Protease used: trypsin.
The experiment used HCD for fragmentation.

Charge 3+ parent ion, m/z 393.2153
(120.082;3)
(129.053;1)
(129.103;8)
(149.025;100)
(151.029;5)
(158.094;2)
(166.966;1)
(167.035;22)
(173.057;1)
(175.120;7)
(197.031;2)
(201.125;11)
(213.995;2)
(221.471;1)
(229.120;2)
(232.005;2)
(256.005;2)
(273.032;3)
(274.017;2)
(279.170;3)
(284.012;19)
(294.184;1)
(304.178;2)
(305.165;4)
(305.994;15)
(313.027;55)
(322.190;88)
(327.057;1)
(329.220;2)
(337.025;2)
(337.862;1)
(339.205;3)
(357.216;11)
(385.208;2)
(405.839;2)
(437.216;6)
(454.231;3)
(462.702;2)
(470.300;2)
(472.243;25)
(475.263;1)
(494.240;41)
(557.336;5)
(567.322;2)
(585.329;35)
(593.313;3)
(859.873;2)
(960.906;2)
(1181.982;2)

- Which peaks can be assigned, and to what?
  - 175.12: y1
- 322.19: y2
- 437.22: y3
- 494.24: y4
- 593.31: y5
- 475.26: y8^2
- 229.12: b2
- 357.22: b3
- 472.24: b4
- 585.33: b5
- 158.09: y1-NH3
- 304.18: y2-H2O
- 305.17: y2-NH3
- 339.21: b3-H2O
- 454.23: b4-H2O
- 567.32: b5-H2O
- 201.13: a2
- 329.22: a3
- 557.34: a5
- 173.06: internal GD
- 470.30: internal LKDI
- 120.08: imm(F)

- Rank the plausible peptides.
  DLKDIVGDFR (confidence 99%)

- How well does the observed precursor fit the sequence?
  By calculation the m/z is 393.2119, which means an error of +8.6 ppm.

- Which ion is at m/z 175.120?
  What appears at m/z 175.120 is y1, namely the last residue (R), charge 1+.

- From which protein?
  Mitochondrial enolase superfamily member 1 (ENOSF1, Q7L5Y1), residues 80 to 89.